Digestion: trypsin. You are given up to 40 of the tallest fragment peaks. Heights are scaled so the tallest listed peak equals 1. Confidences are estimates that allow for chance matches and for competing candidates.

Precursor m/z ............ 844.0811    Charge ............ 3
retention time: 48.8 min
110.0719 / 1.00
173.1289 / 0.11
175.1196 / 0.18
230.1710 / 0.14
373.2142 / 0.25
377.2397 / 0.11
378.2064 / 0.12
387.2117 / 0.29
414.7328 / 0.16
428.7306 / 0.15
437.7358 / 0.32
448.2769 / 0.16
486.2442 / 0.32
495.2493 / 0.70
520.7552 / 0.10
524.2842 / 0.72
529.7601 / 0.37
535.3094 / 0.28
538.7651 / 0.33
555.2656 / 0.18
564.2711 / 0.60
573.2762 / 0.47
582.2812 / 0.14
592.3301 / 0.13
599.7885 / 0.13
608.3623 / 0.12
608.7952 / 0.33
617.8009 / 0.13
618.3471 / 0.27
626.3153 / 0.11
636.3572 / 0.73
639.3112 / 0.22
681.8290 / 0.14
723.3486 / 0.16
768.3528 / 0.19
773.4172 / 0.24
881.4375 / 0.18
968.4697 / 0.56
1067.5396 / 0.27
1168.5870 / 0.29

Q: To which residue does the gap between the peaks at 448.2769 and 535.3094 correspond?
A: The spacing of 87.0325 matches serine (S), whose residue mass is 87.0320.

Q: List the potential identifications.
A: [TMT6plex]-FASTHTDSSAQTVSLEDYVSR [99%]

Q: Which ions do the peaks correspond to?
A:
  110.0719 H immonium
  175.1196 y1
  230.1710 whole tag
  377.2397 b1
  378.2064 b5-H2O++
  387.2117 b5++
  428.7306 b6-H2O++
  437.7358 b6++
  448.2769 b2
  486.2442 b7-H2O++
  495.2493 b7++
  524.2842 y4
  529.7601 b8-H2O++
  535.3094 b3
  538.7651 b8++
  573.2762 b9-H2O++
  582.2812 b9++
  608.3623 a4
  608.7952 b10-H2O++
  617.8009 b10++
  618.3471 b4-H2O
  636.3572 b4
  639.3112 y5
  681.8290 b11++
  723.3486 b12-H2O++
  768.3528 y6
  773.4172 b5
  881.4375 y7
  968.4697 y8
  1067.5396 y9
  1168.5870 y10

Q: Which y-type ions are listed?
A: y1, y4, y5, y6, y7, y8, y9 and y10.

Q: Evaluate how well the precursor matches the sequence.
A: Referenced to the computed m/z of 844.0801, the error is +1.1 ppm.